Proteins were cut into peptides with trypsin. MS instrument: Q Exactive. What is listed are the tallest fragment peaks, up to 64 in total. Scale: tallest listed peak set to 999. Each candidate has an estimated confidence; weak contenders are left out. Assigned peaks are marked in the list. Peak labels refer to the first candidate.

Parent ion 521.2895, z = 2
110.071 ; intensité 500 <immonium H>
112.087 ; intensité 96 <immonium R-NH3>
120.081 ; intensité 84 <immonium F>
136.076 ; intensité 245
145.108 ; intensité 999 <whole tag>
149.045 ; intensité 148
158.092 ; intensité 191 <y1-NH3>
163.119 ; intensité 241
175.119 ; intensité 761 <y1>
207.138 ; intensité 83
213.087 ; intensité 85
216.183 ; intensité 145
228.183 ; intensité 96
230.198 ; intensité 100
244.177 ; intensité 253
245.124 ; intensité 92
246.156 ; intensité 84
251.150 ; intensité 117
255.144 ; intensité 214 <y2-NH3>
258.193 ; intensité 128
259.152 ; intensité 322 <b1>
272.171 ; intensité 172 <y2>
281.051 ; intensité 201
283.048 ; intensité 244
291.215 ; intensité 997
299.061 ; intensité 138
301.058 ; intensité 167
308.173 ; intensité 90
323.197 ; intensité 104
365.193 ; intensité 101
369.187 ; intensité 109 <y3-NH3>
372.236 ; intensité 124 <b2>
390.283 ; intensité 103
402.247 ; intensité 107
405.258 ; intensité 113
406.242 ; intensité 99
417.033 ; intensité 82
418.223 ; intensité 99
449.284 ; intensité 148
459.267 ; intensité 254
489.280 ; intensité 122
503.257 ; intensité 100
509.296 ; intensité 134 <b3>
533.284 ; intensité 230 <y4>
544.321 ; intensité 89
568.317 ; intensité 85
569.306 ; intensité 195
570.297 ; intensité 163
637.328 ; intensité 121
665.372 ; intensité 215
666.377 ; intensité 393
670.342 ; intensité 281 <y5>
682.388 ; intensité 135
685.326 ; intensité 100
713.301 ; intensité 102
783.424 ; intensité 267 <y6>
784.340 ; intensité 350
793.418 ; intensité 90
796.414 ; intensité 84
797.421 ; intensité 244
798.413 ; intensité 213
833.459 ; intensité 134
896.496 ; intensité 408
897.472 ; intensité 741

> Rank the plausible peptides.
(itraq4)-NIHFNPR
Probability: 98%

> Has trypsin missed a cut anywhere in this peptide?
Missed cleavages: none.